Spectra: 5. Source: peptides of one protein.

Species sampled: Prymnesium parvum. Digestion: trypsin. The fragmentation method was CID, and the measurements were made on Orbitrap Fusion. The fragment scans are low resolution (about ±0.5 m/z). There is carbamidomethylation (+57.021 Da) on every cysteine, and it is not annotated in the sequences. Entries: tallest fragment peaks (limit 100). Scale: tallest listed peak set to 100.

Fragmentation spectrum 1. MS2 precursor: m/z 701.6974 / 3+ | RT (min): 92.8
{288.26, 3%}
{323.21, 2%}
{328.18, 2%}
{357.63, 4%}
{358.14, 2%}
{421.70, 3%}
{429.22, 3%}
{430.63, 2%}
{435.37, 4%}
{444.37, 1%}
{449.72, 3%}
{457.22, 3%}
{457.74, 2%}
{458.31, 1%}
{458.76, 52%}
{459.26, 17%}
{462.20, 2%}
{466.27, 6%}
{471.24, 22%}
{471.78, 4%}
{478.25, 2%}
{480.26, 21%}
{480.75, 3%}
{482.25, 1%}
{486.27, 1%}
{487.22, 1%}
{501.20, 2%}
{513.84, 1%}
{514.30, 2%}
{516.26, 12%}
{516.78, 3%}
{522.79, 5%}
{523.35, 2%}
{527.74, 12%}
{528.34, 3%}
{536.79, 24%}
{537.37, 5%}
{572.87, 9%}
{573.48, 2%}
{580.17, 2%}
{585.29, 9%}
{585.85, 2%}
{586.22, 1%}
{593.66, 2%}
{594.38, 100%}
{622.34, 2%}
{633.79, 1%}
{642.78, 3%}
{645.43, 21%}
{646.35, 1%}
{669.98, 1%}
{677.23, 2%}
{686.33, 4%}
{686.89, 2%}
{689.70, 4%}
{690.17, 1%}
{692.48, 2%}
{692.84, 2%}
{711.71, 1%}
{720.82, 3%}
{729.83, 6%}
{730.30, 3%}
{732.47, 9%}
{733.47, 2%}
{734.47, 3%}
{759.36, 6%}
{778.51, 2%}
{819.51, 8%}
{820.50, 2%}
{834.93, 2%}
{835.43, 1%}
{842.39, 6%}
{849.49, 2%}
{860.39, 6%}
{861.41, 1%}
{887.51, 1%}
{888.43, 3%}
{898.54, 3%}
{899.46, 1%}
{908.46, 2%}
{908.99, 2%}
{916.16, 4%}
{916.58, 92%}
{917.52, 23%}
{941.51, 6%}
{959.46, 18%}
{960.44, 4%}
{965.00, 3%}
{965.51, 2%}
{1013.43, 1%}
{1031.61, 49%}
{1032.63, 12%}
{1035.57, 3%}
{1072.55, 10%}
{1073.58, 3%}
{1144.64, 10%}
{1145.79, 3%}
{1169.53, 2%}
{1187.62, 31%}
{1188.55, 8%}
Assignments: {"y2": 288.26, "y5++": 323.21, "y3": 435.37, "y8++": 458.76, "b10-H2O++": 471.24, "b10++": 480.26, "y9++": 516.26, "b11-H2O++": 527.74, "b11++": 536.79, "y10++": 572.87, "b12-H2O++": 585.29, "b12++": 594.38, "b13++": 642.78, "y5": 645.43, "y5 iso1": 646.35, "b14++": 686.33, "b15++": 729.83, "y6": 732.47, "y6 iso1": 733.47, "b8": 759.36, "y7": 819.51, "y7 iso1": 820.50, "b17++": 834.93, "b9-H2O": 842.39, "b9": 860.39, "b9 iso1": 861.41, "y8-H2O": 898.54, "y8-H2O iso1": 899.46, "y8": 916.58, "y8 iso1": 917.52, "b10-H2O": 941.51, "b10": 959.46, "b10 iso1": 960.44, "b19++": 965.00, "y9": 1031.61, "y9 iso1": 1032.63, "b11": 1072.55, "b11 iso1": 1073.58, "y10": 1144.64, "y10 iso1": 1145.79, "b12": 1187.62, "b12 iso1": 1188.55}
Ranked matches:
* ATHTAGGYTVLDPSSPIFLR (0.99)

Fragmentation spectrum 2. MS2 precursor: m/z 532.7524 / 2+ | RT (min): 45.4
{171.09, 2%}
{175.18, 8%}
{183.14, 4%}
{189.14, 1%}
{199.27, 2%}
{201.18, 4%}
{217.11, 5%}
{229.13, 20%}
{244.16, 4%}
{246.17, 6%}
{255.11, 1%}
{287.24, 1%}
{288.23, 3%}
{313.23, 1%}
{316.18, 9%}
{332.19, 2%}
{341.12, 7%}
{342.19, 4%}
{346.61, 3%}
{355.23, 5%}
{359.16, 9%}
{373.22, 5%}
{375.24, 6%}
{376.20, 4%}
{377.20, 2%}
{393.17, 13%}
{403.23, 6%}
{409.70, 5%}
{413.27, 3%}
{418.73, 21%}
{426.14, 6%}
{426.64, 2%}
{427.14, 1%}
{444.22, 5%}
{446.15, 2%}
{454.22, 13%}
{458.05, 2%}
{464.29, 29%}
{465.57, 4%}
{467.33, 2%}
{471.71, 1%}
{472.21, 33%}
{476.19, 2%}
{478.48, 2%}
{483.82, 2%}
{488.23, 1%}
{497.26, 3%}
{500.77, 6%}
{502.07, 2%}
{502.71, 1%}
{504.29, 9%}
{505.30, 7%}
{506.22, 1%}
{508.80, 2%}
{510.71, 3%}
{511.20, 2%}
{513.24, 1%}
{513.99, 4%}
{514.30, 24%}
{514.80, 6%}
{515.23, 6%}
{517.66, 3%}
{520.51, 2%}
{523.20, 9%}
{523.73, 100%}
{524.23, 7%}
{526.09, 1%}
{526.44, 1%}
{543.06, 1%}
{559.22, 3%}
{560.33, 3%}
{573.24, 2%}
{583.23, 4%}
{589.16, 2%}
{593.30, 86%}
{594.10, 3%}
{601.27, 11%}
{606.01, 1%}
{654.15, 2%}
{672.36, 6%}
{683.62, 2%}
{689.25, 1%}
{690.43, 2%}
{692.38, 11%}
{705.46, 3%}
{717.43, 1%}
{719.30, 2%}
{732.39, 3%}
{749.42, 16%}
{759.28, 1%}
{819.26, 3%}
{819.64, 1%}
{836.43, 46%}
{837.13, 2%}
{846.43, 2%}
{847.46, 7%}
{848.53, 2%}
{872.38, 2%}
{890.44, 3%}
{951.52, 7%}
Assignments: {"y1": 175.18, "a2": 201.18, "b2": 229.13, "y2": 246.17, "a3": 288.23, "b3": 316.18, "b4-H2O": 355.23, "b4": 373.22, "y3": 393.17, "y8++": 418.73, "b5-H2O": 454.22, "y4": 464.29, "b5": 472.21, "p-H2O++": 523.73, "b6-H2O": 583.23, "y5": 593.30, "b6": 601.27, "b7": 672.36, "y6": 692.38, "y7-NH3": 732.39, "y7": 749.42, "y8": 836.43, "b9": 890.44, "y9": 951.52}
Ranked matches:
* IDSGVEAM[Oxidation]AR (0.99)

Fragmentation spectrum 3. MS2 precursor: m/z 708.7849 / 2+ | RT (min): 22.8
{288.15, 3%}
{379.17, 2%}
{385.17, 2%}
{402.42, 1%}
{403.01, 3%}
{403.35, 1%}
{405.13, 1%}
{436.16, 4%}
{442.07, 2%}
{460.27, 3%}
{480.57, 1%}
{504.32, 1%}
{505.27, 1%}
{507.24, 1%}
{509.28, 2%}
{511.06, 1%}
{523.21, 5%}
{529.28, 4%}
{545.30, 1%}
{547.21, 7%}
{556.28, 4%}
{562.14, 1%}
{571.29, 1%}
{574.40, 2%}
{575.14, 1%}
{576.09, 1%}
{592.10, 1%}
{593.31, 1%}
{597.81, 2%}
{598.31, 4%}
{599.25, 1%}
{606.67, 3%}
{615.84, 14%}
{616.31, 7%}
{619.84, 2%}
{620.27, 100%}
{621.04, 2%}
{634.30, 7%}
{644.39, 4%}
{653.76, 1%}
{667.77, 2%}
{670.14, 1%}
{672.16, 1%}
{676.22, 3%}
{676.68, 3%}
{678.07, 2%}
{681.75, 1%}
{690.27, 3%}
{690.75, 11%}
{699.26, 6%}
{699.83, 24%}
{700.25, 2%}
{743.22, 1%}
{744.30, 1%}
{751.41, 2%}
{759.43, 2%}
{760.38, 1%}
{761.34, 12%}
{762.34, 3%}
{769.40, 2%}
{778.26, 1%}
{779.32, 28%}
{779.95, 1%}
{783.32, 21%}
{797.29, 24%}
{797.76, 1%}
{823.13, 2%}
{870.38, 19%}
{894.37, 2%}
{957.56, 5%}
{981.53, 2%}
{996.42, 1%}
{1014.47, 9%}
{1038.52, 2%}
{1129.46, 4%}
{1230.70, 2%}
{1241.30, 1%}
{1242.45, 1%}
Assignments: {"b3": 288.15, "y3": 379.17, "b4": 403.01, "y4": 436.16, "b5": 460.27, "y5": 523.21, "b6-H2O": 529.28, "b6": 547.21, "y11-H2O++": 556.28, "y12++": 615.84, "b7-H2O": 616.31, "y6": 620.27, "b7": 634.30, "p-H2O++": 699.83, "a8": 769.40, "b8-H2O": 779.32, "y7": 783.32, "b8": 797.29, "y8": 870.38, "y9": 957.56, "y10": 1014.47, "y11": 1129.46}
Ranked matches:
* GETDGSSYPSGGM[Oxidation]R (0.99)

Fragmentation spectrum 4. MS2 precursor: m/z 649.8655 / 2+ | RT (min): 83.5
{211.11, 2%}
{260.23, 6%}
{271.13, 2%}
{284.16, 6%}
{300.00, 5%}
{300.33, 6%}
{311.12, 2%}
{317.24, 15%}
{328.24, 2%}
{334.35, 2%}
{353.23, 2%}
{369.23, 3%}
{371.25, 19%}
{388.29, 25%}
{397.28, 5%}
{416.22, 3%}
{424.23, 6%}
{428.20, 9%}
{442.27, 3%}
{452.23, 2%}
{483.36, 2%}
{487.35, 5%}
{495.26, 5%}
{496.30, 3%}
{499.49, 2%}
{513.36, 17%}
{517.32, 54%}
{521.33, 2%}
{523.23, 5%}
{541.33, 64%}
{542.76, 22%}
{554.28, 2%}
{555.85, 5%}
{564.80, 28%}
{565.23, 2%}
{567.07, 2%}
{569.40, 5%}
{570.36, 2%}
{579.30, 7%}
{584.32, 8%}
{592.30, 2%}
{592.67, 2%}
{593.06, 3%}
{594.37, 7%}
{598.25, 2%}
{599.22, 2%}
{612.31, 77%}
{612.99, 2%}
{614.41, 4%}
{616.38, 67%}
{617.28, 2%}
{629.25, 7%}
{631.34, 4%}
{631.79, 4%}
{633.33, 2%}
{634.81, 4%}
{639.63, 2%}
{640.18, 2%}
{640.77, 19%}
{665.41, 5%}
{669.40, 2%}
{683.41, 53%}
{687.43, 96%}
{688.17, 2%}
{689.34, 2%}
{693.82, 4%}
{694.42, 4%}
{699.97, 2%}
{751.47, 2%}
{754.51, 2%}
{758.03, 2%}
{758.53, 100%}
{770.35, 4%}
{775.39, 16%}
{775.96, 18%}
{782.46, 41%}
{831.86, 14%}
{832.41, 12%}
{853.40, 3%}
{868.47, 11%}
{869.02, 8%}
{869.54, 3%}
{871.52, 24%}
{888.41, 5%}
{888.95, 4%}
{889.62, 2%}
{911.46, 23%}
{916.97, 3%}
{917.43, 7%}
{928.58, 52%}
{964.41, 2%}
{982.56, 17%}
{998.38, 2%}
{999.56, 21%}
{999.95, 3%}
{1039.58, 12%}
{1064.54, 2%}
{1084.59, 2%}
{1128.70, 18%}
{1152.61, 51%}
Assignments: {"y2": 260.23, "y3": 317.24, "b4-H2O": 353.23, "b4": 371.25, "y4": 388.29, "b5": 428.20, "a6": 513.36, "y5": 517.32, "b6-H2O": 523.23, "b6": 541.33, "y12++": 564.80, "b7-H2O": 594.37, "b7": 612.31, "y13++": 614.41, "y6": 616.38, "y6 iso1": 617.28, "p-H2O++": 640.77, "b8-H2O": 665.41, "y7-H2O": 669.40, "b8": 683.41, "y7": 687.43, "a9": 754.51, "y8": 758.53, "b9": 782.46, "y9": 871.52, "b10": 911.46, "y10": 928.58, "b11": 982.56, "y11": 999.56, "b12": 1039.58, "y12": 1128.70, "b13": 1152.61}
Ranked matches:
* AVEAGLAAVEAGIK (0.99)

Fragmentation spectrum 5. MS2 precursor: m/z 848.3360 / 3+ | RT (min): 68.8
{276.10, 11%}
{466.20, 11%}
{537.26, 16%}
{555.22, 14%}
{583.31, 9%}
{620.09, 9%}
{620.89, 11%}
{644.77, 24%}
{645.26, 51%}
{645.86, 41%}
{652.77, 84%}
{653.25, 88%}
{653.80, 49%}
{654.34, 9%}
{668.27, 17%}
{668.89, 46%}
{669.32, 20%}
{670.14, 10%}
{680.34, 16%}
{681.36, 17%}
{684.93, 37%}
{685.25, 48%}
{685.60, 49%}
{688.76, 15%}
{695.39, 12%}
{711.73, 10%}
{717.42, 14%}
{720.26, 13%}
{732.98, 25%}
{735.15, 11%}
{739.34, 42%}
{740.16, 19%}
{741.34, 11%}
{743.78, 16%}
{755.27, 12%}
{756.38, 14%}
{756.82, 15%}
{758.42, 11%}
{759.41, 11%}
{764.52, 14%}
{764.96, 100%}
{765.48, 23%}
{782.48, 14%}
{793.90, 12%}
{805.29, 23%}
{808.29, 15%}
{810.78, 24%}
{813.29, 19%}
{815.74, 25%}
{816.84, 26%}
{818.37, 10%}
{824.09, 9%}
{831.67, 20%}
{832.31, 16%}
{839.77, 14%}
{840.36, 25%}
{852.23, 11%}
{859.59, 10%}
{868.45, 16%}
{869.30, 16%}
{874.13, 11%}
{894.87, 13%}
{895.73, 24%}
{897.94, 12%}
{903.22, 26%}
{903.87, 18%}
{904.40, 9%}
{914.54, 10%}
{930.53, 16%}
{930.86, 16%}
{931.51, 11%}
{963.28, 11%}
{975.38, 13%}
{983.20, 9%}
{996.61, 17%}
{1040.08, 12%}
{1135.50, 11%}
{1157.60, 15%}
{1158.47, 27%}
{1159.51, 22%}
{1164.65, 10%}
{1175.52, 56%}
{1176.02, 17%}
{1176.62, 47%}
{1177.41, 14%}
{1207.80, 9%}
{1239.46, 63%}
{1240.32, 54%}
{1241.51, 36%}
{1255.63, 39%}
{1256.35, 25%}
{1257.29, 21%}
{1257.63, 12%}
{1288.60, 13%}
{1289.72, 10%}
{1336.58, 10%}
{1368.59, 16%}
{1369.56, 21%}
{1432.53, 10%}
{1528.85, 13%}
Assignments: {"y3": 466.20, "y4": 537.26, "y11++": 653.25, "b11++": 668.89, "b12++": 717.42, "y6": 755.27, "y7": 868.45, "b7": 874.13, "b15++": 894.87, "y15++": 903.87, "b16++": 930.53, "y8": 996.61, "b10": 1239.46, "b10 iso1": 1240.32, "b11": 1336.58}
Ranked matches:
* GQEM[Oxidation]CDHYMAPPNQLAM[Oxidation]ACMR (0.90)

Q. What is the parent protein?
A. GS catalytic domain-containing protein (AB1Y20_014018, A0AB34II45).

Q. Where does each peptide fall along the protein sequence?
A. GETDGSSYPSGGMR (134-147), ATHTAGGYTVLDPSSPIFLR (148-167), GQEMCDHYMAPPNQLAMACMR (255-275), IDSGVEAMAR (557-566), AVEAGLAAVEAGIK (630-643).

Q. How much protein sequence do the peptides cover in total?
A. 11% (79 of 707 residues).